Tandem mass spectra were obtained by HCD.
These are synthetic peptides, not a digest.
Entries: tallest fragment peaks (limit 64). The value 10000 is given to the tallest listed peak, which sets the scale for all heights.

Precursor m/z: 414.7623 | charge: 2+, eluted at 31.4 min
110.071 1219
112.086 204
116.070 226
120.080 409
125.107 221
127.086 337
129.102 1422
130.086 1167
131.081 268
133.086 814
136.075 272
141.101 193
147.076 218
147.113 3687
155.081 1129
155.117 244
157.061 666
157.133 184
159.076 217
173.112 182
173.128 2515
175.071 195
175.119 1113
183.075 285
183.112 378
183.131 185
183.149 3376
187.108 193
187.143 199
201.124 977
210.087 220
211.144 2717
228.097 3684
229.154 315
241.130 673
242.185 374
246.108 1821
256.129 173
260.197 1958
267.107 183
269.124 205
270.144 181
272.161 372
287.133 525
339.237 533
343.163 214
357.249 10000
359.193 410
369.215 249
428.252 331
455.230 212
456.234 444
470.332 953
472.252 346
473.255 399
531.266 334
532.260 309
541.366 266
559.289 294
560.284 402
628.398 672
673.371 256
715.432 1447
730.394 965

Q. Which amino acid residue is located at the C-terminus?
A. K, that is, lysine.

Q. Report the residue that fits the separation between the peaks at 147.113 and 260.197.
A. It works out to 113.084, which fits leucine or isoleucine (L/I) (residue mass 113.084).

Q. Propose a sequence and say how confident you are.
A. {"ISSALPLK": 0.99}

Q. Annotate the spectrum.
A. 357.249 y3, 147.113 y1, 228.097 int SSA-H2O, 183.149 int LP-CO, 211.144 int LP, 173.128 a2, 260.197 y2, 246.108 int SSA, 715.432 y7, 129.102 y1-H2O, 130.086 y1-NH3, 201.124 b2, 470.332 y4, 628.398 y6, 157.061 int SS-H2O, 339.237 y3-H2O, 359.193 b4, 183.112 b2-H2O, 242.185 y2-H2O, 272.161 int SAL, 131.081 int SA-CO, 541.366 y5, 369.215 int SALP, 147.076 int SS-CO, 159.076 int SA, 175.071 int SS, 270.144 b3-H2O

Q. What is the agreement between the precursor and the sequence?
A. Error in ppm: -1.9 (calculated m/z 414.7631).